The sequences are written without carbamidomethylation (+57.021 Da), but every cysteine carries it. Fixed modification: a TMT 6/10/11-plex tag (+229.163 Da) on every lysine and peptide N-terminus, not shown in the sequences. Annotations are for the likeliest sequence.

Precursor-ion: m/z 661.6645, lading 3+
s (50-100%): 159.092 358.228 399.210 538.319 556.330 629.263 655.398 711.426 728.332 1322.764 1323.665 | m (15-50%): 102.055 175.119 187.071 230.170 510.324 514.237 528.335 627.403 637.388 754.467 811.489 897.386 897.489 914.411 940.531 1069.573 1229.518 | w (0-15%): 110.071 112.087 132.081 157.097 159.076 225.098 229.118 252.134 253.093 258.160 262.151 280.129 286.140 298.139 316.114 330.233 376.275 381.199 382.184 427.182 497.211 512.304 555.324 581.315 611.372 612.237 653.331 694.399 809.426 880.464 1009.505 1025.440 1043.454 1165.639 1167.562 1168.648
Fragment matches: 102.055 Imm-E, 110.071 Imm-H, 112.087 Imm-R-NH3, 157.097 internal-VG, 159.076 internal-GE-CO, 159.092 Imm-W, 175.119 y1+, 187.071 internal-GE, 225.098 internal-HS, 230.170 tag ion, 253.093 internal-DH, 262.151 y2+, 286.140 internal-VGE, 316.114 internal-GEE, 330.233 a1+, 358.228 b1+, 381.199 y3-H2O+, 382.184 y3-NH3+, 399.210 y3+, 497.211 y4-NH3+, 514.237 y4+, 528.335 a3+, 538.319 b3-H2O+, 556.330 b3+, 612.237 y5-NH3+, 627.403 a4+, 629.263 y5+, 637.388 b4-H2O+, 655.398 b4+, 728.332 y6+, 754.467 b5+, 811.489 b6+, 897.386 y7-NH3+, 914.411 y7+, 940.531 b7+, 1025.440 y8-H2O+, 1043.454 y8+, 1069.573 b8+, 1229.518 y10+
Best match: QPTVVGEEWVDDHSR - confident
PTMs: only the fixed ones
Error: +1.0 ppm
Matched intensity: 72%
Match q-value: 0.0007
Order not fixed by the main ion series: P2-T3

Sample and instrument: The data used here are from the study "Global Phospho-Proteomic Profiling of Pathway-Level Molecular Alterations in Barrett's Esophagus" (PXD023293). The sample is from Homo sapiens. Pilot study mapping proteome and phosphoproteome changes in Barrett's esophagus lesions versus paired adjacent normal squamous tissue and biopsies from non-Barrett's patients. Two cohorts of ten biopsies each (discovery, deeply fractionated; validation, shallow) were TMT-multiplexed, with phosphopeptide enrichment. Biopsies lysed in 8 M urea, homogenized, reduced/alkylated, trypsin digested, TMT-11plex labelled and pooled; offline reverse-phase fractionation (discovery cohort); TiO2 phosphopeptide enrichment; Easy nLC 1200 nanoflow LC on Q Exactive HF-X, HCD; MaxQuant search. Conditions of this sample: material: esophageal biopsy; multiplexed: Barrett's esophagus, paired adjacent normal and non-Barrett's control biopsies. Enzyme used for proteolysis: trypsin. The instrument in this experiment was Q Exactive HF-X. Multiply charged fragments may be listed at their singly charged m/z, since the data were charge-deconvoluted.